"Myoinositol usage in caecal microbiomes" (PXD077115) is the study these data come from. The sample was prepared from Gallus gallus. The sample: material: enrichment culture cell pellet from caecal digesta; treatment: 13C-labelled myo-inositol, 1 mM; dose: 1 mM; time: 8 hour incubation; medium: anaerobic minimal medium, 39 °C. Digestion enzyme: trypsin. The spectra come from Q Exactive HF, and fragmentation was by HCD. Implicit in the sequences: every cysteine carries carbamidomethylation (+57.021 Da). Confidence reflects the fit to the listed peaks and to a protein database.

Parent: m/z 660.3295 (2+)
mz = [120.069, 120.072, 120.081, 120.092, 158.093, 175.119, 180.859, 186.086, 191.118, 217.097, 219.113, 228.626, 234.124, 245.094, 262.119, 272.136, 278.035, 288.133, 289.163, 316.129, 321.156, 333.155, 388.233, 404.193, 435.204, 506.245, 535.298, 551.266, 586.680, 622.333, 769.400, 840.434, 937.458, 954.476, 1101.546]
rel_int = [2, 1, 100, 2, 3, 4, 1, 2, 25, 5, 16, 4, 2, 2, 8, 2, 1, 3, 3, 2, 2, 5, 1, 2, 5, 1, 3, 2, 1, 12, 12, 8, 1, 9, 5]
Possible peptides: {"FAFNAFSFVNR": "near certain, 99%"}
Modified residues: none | Elemental formula: C64H86N16O15 | Calculated mass: 1318.6459 Da | Matched intensity: 87% | Bond coverage: 9 of 10 | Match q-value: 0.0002 | Observed mass: 1318.644 Da | Order taken from the database: F1-A2
Peak assignments: 175.119 is y1+, 289.163 is y2+, 388.233 is y3+, 535.298 is y4+, 622.333 is y5+, 769.400 is y6+, 840.434 is y7+, 954.476 is y8+, 1101.546 is y9+, 219.113 is b2+, 551.266 is b5+, 158.093 is y1-NH3+, 272.136 is y2-NH3+, 937.458 is y8-NH3+, 191.118 is a2+, 186.086 is int(NA), 234.124 is int(FN-CO), 262.119 is int(FN), 333.155 is int(AFN), 404.193 is int(AFNA), 120.081 is immonium F